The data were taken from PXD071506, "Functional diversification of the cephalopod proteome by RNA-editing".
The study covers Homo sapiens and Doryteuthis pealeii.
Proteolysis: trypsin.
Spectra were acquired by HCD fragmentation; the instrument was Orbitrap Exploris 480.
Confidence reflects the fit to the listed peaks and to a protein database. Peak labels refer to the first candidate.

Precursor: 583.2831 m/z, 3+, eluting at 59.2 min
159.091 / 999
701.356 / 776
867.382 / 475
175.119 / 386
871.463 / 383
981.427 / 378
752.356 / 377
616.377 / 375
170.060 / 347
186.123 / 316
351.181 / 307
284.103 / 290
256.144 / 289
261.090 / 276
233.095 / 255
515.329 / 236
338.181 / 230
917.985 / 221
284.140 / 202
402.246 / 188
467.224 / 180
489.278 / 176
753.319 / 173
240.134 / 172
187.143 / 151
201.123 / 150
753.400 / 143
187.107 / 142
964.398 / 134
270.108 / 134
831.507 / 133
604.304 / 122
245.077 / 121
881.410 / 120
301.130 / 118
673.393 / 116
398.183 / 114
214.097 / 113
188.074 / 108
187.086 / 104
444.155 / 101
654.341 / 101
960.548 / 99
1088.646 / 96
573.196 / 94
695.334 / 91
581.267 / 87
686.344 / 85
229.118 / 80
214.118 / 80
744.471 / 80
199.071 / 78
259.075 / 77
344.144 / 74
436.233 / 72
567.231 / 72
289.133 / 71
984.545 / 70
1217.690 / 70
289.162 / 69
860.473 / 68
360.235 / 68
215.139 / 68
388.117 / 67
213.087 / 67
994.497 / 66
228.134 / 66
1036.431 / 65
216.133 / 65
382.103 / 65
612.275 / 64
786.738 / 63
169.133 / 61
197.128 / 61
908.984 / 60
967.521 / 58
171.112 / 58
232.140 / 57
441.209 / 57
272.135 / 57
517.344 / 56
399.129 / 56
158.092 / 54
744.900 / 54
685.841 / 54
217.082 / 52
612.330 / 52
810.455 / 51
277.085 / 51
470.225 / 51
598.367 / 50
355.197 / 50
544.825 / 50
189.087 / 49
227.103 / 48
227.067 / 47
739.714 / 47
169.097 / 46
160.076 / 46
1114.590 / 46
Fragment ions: y1-17 (158.092), y1 (175.119), y2 (232.140), a2 (233.095), b2 (261.090), y6^2 (351.181), y3 (360.235), y8^2 (436.233), internal PDEK (470.225), y4 (489.278), y5 (604.304), y12-18^2 (685.841), y12-18^2 iso1 (686.344), y6 (701.356), y8 (871.463), y9-17 (967.521), y9 (984.545)
Plausible peptides:
* MEVQM[Oxidation]EIGLPDEKGR - 70%
* M[Oxidation]EVQMEIGLPDEKGR - 30%
Source protein: Vesicle-fusing ATPase (nsf, O46136); Residues: 246-260